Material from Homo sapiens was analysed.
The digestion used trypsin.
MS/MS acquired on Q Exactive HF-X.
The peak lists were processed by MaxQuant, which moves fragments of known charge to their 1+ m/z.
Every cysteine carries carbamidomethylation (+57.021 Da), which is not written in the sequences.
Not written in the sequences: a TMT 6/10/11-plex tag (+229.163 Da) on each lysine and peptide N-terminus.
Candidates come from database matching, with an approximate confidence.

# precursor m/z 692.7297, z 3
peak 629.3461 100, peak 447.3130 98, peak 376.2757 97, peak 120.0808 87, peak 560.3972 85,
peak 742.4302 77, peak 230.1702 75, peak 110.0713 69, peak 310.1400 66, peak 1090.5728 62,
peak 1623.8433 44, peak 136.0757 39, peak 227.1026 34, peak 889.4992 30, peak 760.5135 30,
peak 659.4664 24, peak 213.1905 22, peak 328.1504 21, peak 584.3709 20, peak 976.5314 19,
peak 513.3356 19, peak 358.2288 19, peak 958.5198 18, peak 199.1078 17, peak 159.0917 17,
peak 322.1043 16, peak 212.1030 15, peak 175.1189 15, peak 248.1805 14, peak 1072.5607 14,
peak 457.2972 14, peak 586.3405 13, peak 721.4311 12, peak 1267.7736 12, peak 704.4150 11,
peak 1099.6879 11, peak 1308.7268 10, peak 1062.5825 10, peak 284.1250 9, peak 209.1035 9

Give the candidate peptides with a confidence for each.
1. QVGDIFSNPETVLAK [99%]

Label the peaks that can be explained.
F immonium 120.0808
int(PE-CO) 199.1078
int(NP) 212.1030
int(PE) 227.1026
intact tag 230.1702
int(PET-H2O) 310.1400
int(PET) 328.1504
b1+ 358.2288
y1+ 376.2757
y2+ 447.3130
b2+ 457.2972
y3+ 560.3972
b4+ 629.3461
y4+ 659.4664
b5+ 742.4302
y5+ 760.5135
b6+ 889.4992
b7-H2O+ 958.5198
b7+ 976.5314
a8+ 1062.5825
b8-H2O+ 1072.5607
b8+ 1090.5728

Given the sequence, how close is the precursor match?
The theoretical m/z is 692.7296, which gives an error of +0.2 ppm.

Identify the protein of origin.
Exocyst complex component 5 (EXOC5, O00471), residues 260 to 274.

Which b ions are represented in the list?
b1, b2, b4, b5, b6, b7 and b8.

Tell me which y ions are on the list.
y1, y2, y3, y4 and y5.